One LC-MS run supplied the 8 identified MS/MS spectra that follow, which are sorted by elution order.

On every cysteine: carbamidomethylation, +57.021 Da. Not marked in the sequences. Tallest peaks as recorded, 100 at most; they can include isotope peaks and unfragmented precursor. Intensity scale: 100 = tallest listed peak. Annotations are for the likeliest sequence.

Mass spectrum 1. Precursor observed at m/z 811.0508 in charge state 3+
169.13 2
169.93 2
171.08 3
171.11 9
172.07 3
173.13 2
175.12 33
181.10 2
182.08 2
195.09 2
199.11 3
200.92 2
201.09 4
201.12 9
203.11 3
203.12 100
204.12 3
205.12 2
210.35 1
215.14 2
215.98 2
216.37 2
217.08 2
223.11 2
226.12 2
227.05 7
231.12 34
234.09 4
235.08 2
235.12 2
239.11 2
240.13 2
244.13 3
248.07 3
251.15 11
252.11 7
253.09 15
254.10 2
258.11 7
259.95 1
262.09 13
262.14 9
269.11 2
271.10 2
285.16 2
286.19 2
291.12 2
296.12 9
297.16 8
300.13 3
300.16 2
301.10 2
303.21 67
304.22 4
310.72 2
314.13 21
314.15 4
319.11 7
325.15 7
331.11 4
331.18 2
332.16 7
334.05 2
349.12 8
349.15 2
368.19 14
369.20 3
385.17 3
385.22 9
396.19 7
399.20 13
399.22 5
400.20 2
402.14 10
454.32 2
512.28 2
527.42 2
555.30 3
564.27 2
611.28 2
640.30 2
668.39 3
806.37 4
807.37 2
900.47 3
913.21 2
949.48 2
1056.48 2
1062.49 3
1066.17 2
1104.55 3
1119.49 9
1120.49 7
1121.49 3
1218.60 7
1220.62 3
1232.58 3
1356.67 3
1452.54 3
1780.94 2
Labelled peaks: internal-PT-CO 171.11; internal-NG 172.07; internal-VT-CO 173.13; y1 175.12; internal-PT-H2O 181.10; internal-PT 199.11; internal-VT 201.12; a2 203.12; a2 isotope 204.12; internal-TI 215.14; internal-TD 217.08; b2 231.12; internal-TC-CO 234.09; internal-DK 244.13; internal-CS 248.07; internal-IH 251.15; internal-HN 252.11; internal-HD 253.09; internal-HD isotope 254.10; internal-TC 262.09; y2-NH3 286.19; internal-PTD-H2O 296.12; internal-CSA-H2O 301.10; y2 303.21; y2 isotope 304.22; internal-PTD 314.13; b3-H2O 314.15; internal-CSA 319.11; internal-TCS-H2O 331.11; b3 332.16; internal-TCS 349.12; internal-APTD 385.17; y6^2+ 385.22; y4 555.30; internal-PTDIH 564.27; y5 668.39; y7 900.47; y10 1218.60
Peptide candidates:
  MVTCSAPTDIHNGFMTIHDKR, probability 99%
Precursor error: +2.6 ppm; Measured neutral mass: 2430.131 Da

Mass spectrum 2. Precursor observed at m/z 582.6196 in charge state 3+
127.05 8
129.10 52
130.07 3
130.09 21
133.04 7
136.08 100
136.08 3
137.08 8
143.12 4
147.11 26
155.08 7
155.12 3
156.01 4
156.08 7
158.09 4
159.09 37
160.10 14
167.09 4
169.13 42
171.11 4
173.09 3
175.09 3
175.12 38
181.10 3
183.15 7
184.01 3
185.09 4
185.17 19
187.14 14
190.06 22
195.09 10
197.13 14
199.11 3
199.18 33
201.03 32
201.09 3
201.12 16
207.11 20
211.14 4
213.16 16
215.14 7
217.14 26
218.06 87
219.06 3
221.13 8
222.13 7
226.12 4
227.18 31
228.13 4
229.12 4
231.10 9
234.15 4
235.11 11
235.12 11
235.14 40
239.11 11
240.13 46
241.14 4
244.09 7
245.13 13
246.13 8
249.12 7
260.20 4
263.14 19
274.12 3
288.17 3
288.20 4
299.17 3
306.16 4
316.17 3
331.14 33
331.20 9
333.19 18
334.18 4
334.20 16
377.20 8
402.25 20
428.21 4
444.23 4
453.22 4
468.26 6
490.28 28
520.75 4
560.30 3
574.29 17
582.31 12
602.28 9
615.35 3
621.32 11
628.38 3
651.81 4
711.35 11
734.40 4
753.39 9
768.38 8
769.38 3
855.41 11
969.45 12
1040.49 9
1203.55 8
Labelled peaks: imm(C(cam)) 133.04; imm(Y) 136.08; imm(Y) isotope 137.08; y1-NH3 158.09; y1 175.12; a2 190.06; b2 218.06; b2 isotope 219.06; y2 288.20; b3 331.14; internal-VYA 334.18; y3 402.25; y8^2+ 428.21; b4 444.23; y10^2+ 520.75; y5 574.29; y11^2+ 602.28; y12^2+ 651.81; y6 711.35; y7 768.38; y7 isotope 769.38; y8 855.41; y9 969.45; y10 1040.49; y11 1203.55
Peptide candidates:
  GCLLVYANSGHGDNLR, probability 99%
Precursor error: +3.1 ppm; Measured neutral mass: 1744.837 Da

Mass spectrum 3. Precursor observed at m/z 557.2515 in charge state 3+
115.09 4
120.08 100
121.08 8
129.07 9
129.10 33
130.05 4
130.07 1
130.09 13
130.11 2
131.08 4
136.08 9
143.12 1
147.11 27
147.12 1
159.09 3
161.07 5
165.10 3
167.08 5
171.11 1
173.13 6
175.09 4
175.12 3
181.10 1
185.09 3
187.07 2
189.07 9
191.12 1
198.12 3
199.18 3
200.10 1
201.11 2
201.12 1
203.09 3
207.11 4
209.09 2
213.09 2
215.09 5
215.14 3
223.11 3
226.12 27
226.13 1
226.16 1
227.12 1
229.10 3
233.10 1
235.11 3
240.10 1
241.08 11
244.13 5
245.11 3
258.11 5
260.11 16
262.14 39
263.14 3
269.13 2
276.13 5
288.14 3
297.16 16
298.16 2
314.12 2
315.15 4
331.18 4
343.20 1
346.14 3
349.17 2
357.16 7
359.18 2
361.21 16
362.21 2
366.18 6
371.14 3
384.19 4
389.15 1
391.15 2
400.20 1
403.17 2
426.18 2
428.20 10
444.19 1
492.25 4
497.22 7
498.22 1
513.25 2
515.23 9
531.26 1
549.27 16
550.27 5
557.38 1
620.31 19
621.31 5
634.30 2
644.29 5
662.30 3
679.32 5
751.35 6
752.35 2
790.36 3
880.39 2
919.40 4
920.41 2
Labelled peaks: imm(F) 120.08; imm(F) isotope 121.08; internal-AG 129.07; y1-H2O 129.10; internal-AG isotope 130.07; y1-NH3 130.09; y1 147.11; internal-GM-CO 161.07; internal-MA-CO 175.09; internal-GM 189.07; internal-PQ-CO 198.12; internal-QA 200.10; a2 201.11; internal-MA 203.09; internal-SF-CO 207.11; internal-PQ 226.12; internal-PQ isotope 227.12; b2 229.10; internal-SF 235.11; internal-QE-H2O 240.10; y2-H2O 244.13; y2-NH3 245.11; internal-QE 258.11; internal-MAG 260.11; y2 262.14; y2 isotope 263.14; internal-FQ 276.13; internal-GMV 288.14; internal-PQA 297.16; internal-PQA isotope 298.16; y3-H2O 343.20; internal-MVD 346.14; b3 357.16; internal-AGMV 359.18; y3 361.21; y3 isotope 362.21; internal-QEM-H2O 371.14; internal-PQAS 384.19; internal-QEM 389.15; internal-MAGM 391.15; a4 400.20; internal-GMVD 403.17; b4 428.20; y4 492.25; b5-H2O 497.22; b5-H2O isotope 498.22; b5 515.23; y5-H2O 531.26; y5 549.27; y5 isotope 550.27; y6 620.31; y6 isotope 621.31; a6 634.30; b6-H2O 644.29; b6 662.30; y7 751.35; y7 isotope 752.35; b7 790.36; y8 880.39; b8 919.40; b8 isotope 920.41
Peptide candidates:
  MPQASFQEMAGMVDK, probability 99%
Precursor error: +1.0 ppm; Measured neutral mass: 1668.733 Da

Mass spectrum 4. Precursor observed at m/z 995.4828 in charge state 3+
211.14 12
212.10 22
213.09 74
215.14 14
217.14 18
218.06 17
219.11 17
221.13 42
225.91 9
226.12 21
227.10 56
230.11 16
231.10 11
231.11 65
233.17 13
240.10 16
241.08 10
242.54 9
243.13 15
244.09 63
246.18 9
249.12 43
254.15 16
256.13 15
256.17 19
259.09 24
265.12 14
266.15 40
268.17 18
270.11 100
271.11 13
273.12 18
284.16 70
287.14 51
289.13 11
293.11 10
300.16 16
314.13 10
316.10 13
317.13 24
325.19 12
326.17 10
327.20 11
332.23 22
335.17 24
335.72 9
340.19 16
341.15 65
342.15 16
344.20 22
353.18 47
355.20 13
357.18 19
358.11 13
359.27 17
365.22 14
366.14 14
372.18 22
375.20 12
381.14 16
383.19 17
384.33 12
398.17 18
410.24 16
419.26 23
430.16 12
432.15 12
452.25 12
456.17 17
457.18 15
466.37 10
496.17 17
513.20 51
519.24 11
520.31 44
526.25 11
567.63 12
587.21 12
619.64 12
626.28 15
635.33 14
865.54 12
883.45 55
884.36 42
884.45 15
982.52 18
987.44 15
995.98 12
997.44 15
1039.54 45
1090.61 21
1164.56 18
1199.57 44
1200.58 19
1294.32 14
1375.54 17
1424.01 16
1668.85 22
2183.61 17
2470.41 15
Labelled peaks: internal-PVS-H2O 266.15; internal-APV 268.17; b3 270.11; b3 isotope 271.11; internal-PVS 284.16; internal-VCG 317.13; y3 332.23; internal-PDQ 341.15; internal-PDQ isotope 342.15; internal-APVS 355.20; internal-QDI 357.18; internal-IEE 372.18; b4-NH3 381.14; y7-NH3^2+ 383.19; b4 398.17; y4 419.26; internal-PDQD 456.17; b5-NH3 496.17; b5 513.20; internal-EEIF 519.24; y5 520.31; b6 626.28; y6 635.33; y8 883.45; b8 884.36; y8 isotope 884.45; y9 982.52; b9 997.44; y10 1039.54; y11 1199.57; y11 isotope 1200.58
Peptide candidates:
  GPDQDIEEIFTAPVSSVCGVTFDTSGKK, probability 99%
Precursor error: +4.9 ppm; Measured neutral mass: 2983.427 Da

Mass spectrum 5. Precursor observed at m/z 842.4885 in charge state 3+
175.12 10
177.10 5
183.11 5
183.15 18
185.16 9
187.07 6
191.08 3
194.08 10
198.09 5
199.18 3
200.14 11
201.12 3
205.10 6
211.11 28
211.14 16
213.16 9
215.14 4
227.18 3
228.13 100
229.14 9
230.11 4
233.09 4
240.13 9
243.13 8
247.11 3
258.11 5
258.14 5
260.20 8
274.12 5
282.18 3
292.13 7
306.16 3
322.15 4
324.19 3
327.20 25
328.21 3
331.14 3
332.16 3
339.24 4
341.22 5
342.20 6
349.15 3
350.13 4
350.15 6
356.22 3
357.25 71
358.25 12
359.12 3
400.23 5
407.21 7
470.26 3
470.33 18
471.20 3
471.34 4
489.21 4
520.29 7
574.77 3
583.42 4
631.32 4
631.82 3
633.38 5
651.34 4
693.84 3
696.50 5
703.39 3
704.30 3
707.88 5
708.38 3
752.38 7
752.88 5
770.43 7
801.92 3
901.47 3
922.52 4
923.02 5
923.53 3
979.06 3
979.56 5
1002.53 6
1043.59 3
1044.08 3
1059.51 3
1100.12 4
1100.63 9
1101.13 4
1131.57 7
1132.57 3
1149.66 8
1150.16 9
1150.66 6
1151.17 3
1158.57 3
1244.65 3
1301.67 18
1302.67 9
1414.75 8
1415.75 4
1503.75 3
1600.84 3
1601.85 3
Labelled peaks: internal-LP-CO 183.15; internal-VL-CO 185.16; internal-LI-CO 199.18; a2 200.14; b2-NH3 211.11; internal-LP 211.14; internal-VL 213.16; internal-IT 215.14; internal-LI 227.18; b2 228.13; b2 isotope 229.14; internal-TM 233.09; internal-LE 243.13; y2 260.20; internal-VLE-H2O 324.19; b3 327.20; b3 isotope 328.21; internal-TMV 332.16; y3-H2O 339.24; internal-QVL 341.22; internal-VLE 342.20; internal-LEL 356.22; y3 357.25; y3 isotope 358.25; internal-QVLE 470.26; y4 470.33; y4 isotope 471.34; y5 583.42; y6 696.50; internal-PYRGDD 704.30; y16^2+ 922.52; y16^2+ isotope 923.02; y16^2+ 2nd isotope 923.53; y17^2+ 979.06; y17^2+ isotope 979.56; y18^2+ 1043.59; y18^2+ isotope 1044.08; y19^2+ 1100.12; y19^2+ isotope 1100.63; y19^2+ 2nd isotope 1101.13; y20^2+ 1149.66; y20^2+ isotope 1150.16; y20^2+ 2nd isotope 1150.66; y20^2+ 3rd isotope 1151.17
Peptide candidates:
  VQVLELPYRGDDITMVLILPLK, probability 99%
Precursor error: +3.9 ppm; Measured neutral mass: 2524.444 Da

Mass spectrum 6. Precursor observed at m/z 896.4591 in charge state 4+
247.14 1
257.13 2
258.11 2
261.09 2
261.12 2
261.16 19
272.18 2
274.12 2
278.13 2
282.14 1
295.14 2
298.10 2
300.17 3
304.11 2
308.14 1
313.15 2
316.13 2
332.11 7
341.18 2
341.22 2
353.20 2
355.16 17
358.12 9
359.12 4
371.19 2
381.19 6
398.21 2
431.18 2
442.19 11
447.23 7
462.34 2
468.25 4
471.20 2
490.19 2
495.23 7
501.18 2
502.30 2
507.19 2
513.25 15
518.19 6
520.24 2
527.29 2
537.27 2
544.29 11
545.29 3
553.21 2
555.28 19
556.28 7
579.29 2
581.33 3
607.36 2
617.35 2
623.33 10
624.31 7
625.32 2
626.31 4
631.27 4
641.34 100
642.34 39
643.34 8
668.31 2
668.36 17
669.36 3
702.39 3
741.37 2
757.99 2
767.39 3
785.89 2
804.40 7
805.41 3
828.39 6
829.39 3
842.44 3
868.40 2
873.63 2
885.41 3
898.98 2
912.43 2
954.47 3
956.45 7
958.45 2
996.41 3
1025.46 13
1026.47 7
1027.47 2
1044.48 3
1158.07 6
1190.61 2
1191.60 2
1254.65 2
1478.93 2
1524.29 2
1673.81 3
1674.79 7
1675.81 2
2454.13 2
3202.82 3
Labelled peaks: internal-QE 258.11; internal-YP 261.12; y2 261.16; internal-WI-CO 272.18; internal-LC 274.12; b3-H2O 295.14; internal-HC 298.10; internal-WI 300.17; b3 313.15; internal-EW 316.13; internal-SDE 332.11; internal-PQE 355.16; internal-QEL 371.19; internal-PPW 381.19; b4 442.19; y3 447.23; internal-PQEL 468.25; internal-PPWN 495.23; internal-SDEW 518.19; a5 527.29; b5-H2O 537.27; y4 544.29; y4 isotope 545.29; b5 555.28; b5 isotope 556.28; internal-PQELL 581.33; y5-NH3 624.31; y5-NH3 isotope 625.32; y5 641.34; y5 isotope 642.34; y5 2nd isotope 643.34; b6 668.36; b6 isotope 669.36; y13^2+ 785.89; y6 804.40; y6 isotope 805.41; b7 828.39; b7 isotope 829.39; y14^2+ 842.44; b8-NH3 868.40; b8 885.41; y15^2+ 898.98; b9 956.45; b10-H2O 1025.46; b10-H2O isotope 1026.47; b10-H2O 2nd isotope 1027.47; y9 1190.61
Peptide candidates:
  SPQELLCGASLISDEWILTAAHCILYPPWNK, probability 90%
Precursor error: +10.8 ppm; Measured neutral mass: 3581.807 Da

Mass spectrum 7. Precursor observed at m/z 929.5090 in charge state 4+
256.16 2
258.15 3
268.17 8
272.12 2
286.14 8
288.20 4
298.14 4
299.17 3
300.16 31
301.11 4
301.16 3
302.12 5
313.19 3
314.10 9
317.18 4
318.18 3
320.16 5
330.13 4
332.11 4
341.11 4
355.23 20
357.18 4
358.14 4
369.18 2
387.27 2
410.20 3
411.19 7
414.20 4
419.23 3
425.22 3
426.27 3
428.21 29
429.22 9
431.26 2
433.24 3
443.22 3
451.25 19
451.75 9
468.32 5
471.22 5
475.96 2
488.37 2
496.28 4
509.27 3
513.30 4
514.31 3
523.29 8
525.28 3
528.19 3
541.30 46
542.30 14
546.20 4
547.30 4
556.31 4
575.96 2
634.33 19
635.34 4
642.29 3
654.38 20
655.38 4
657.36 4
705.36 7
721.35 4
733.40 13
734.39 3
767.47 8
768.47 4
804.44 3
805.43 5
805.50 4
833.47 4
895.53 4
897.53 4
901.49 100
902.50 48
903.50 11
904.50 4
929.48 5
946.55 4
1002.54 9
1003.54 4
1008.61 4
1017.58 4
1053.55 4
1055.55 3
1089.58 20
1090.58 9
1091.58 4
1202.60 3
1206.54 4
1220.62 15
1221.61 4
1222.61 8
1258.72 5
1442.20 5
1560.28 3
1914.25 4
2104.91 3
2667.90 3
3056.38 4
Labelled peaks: internal-IAA 256.16; internal-AVS 258.15; internal-PAV 268.17; internal-DGI 286.14; y2 288.20; internal-IGQ 299.17; b3 300.16; internal-GQD 301.11; b3 isotope 301.16; internal-AIQ 313.19; internal-IQL 355.23; internal-STPA 357.18; internal-GQDG 358.14; y3 387.27; b4-H2O 410.20; b4-NH3 411.19; internal-IGQD 414.20; internal-AIQL 426.27; b4 428.21; b4 isotope 429.22; y8^2+ 451.25; y8^2+ isotope 451.75; internal-IQLI 468.32; a5 513.30; a5 isotope 514.31; b5-H2O 523.29; b5 541.30; b5 isotope 542.30; y4 547.30; y5 634.33; y5 isotope 635.34; b6 654.38; b6 isotope 655.38; y6 733.40; b7 767.47; b7 isotope 768.47; y7 804.44; b8 895.53; y8 901.49; y8 isotope 902.50; y8 2nd isotope 903.50; y8 3rd isotope 904.50; y9 1002.54; y9 isotope 1003.54; b9 1008.61; y10 1089.58; y10 isotope 1090.58; y10 2nd isotope 1091.58; y11-H2O 1202.60; y11 1220.62
Peptide candidates:
  DAIQLIIQIAAANGIGHLVIGQDGIMSTPAVSCVIR, probability 90%
Precursor error: +2.9 ppm; Measured neutral mass: 3714.007 Da

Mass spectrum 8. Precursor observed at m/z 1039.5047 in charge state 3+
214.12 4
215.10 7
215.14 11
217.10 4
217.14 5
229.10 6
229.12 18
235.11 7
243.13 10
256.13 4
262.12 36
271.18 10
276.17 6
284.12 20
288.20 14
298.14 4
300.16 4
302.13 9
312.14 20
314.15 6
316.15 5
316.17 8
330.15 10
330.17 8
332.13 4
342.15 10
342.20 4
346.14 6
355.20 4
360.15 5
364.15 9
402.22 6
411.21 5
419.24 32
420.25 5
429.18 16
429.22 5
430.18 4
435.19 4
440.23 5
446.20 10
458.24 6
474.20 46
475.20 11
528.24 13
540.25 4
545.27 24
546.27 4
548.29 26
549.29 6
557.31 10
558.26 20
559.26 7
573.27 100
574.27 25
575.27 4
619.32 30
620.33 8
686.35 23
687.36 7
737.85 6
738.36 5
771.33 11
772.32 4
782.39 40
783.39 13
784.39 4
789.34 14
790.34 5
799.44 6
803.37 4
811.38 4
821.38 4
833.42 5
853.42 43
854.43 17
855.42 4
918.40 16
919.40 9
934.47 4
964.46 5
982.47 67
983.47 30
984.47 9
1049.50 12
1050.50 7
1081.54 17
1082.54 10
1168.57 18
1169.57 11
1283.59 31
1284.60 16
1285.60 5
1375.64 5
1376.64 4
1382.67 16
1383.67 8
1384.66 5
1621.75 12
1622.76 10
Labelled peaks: internal-NV 214.12; internal-VD 215.10; internal-EI-CO 215.14; internal-PM 229.10; internal-VE 229.12; internal-AY 235.11; internal-EI 243.13; internal-FN 262.12; y2-NH3 271.18; internal-FK 276.17; internal-VDS-H2O 284.12; y2 288.20; internal-VDT-H2O 298.14; internal-VEA 300.16; internal-VDS 302.13; internal-PMT-H2O 312.14; internal-VDT 316.15; internal-PMT 330.15; internal-TVE 330.17; internal-AEM 332.13; b3-H2O 342.15; internal-VEI 342.20; internal-DTF-H2O 346.14; b3 360.15; internal-DTF 364.15; y3-NH3 402.22; y3 419.24; y3 isotope 420.25; internal-PMTV 429.22; internal-EAYA 435.19; a4 446.20; internal-KPMT 458.24; b4 474.20; b4 isotope 475.20; a5 545.27; a5 isotope 546.27; y4 548.29; y4 isotope 549.29; internal-PMTVE 558.26; internal-PMTVE isotope 559.26; b5 573.27; b5 isotope 574.27; b5 2nd isotope 575.27; y5 619.32; y5 isotope 620.33; b13-H2O^2+ 737.85; b13-H2O^2+ isotope 738.36; b7-H2O 771.33; y6 782.39; y6 isotope 783.39; y6 2nd isotope 784.39; b7 789.34; b7 isotope 790.34; b14^2+ 811.38; y7 853.42; y7 isotope 854.43; y7 2nd isotope 855.42; b8-H2O 918.40; b8-H2O isotope 919.40; y8-H2O 964.46; y8 982.47; y8 isotope 983.47; y8 2nd isotope 984.47; y9 1081.54; y9 isotope 1082.54; y10 1168.57; y10 isotope 1169.57; y11 1283.59; y11 isotope 1284.60; y11 2nd isotope 1285.60; b12-H2O 1375.64; b12-H2O isotope 1376.64; y12 1382.67; y12 isotope 1383.67; y12 2nd isotope 1384.66; b14 1621.75; b14 isotope 1622.76
Peptide candidates:
  [Gln->pyro-Glu]-QTFNVDTFKPMTVEIVDSVEAYAEMLR, probability 99%
Precursor error: +1.3 ppm; Measured neutral mass: 3115.492 Da

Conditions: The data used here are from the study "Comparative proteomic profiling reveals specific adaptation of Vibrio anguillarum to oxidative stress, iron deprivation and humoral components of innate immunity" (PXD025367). Recorded for this sample: organism: Vibrio anguillarum. Protease used: trypsin. For these measurements the instrument was Q Exactive and fragmentation was done by HCD.